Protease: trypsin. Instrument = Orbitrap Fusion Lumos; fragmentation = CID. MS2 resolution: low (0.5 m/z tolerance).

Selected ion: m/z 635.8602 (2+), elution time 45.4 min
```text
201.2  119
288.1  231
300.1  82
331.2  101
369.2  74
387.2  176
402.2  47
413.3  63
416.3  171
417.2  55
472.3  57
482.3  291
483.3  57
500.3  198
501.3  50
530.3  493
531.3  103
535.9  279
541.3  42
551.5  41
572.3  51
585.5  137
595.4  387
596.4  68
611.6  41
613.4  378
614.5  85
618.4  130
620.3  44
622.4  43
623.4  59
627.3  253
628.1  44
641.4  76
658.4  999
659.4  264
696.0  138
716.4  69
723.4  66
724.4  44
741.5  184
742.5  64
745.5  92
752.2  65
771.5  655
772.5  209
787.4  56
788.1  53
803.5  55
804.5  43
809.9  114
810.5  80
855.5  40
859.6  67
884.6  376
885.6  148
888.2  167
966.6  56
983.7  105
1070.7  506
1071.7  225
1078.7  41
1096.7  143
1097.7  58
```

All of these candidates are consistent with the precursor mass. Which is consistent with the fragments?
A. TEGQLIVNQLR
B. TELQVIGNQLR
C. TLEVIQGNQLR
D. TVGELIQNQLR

TVGELIQNQLR, option D. Matches (b and y ions) = 9 for A, 9 for B, 8 for C and 17 for D.

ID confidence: secure, 99%
Peak labels:
y2	288.1
y3	416.3
y4	530.3
y5	658.4
y6	771.5
y7	884.6
y9	1070.7
y9++	535.9
b2	201.2
b4	387.2
b5	500.3
b6	613.4
b7	741.5
b8	855.5
b9	983.7
b10	1096.7
y5-NH3	641.4
b4-H2O	369.2
b5-H2O	482.3
b6-H2O	595.4
b7-H2O	723.4
b9-NH3	966.6
b10-H2O	1078.7
a5	472.3
y10++ or a6	585.5
y3 M+1	417.2
b5-H2O M+1	483.3
b5 M+1	501.3
y4 M+1	531.3
b6 M+1	614.5
y5 M+1	659.4
b7 M+1	742.5
y6 M+1	772.5
y7 M+1	885.6
y9 M+1	1071.7
b10 M+1	1097.7